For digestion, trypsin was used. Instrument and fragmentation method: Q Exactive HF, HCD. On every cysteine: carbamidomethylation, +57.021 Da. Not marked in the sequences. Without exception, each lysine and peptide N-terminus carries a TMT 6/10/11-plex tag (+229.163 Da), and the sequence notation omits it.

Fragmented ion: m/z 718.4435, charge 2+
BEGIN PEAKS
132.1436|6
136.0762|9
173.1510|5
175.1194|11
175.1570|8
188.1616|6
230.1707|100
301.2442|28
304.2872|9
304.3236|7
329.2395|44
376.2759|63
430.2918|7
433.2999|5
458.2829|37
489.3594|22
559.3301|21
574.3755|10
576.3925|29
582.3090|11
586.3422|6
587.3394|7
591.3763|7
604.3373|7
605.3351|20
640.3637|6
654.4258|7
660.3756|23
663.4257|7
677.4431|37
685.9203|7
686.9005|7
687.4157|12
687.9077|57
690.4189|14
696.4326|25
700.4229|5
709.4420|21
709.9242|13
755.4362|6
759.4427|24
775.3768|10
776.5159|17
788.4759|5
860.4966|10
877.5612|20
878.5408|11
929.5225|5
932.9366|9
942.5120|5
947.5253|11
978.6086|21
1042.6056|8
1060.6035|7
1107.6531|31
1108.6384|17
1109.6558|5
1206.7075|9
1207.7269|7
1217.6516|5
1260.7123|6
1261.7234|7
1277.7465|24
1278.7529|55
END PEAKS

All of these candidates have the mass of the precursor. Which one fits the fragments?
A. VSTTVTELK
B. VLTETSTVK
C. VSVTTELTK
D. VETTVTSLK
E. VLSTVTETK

Result: D, VETTVTSLK. The b and y ions that match come to 6 for A, 7 for B, 4 for C, 16 for D and 4 for E.

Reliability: 99%
Labelled peaks:
230.17 whole tag
376.28 y_1
329.24 b_1
458.28 b_2
677.44 y_4
1107.65 y_8
576.39 y_3
301.24 a_1
759.44 b_5
660.38 b_4
489.36 y_2
559.33 b_3
709.44 precursor-H2O²⁺
978.61 y_7
877.56 y_6
776.52 y_5
709.92 precursor-NH3²⁺
947.53 b_7
860.50 b_6
1042.61 b_8-H2O
1060.60 b_8
430.29 a_2
929.52 b_7-H2O